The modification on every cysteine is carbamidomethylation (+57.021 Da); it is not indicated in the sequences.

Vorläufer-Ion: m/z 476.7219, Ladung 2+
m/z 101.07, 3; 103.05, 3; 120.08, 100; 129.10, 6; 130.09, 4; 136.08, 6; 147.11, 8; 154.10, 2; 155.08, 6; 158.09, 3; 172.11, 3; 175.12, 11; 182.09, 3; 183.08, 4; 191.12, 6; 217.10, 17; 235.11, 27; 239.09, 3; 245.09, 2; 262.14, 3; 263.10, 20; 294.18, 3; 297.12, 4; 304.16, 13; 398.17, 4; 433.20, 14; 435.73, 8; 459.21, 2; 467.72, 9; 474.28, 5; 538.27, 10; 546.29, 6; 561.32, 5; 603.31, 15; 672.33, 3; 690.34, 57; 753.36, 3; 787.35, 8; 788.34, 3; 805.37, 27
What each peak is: 175.12 (y1 +R), 304.16 (y2 +E), 433.20 (y3 +E), 546.29 (y4 +I), 603.31 (y5 +G), 690.34 (y6 +S), 805.37 (y7 +D), 263.10 (b2 +FD), 158.09 (y1-NH3), 672.33 (y6-H2O), 787.35 (y7-H2O), 788.34 (y7-NH3), 245.09 (b2-H2O), 235.11 (a2), 120.08 (imm F)
Proposed peptide: FDSGIEER (confidence 0.99)
Formula: C40H61N11O16
Precursor error: -0.6 ppm
Share of listed intensity explained: 71%
Bond coverage: 7 of 7
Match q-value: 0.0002
Measured neutral mass: 951.429 Da
Order not shown by the fragments: none

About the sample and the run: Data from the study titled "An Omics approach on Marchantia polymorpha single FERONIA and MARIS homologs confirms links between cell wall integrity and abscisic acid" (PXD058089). Organism(s): Marchantia polymorpha. The proteins underwent trypsin digestion. Fragment spectra were generated by HCD and measured on Q Exactive Plus.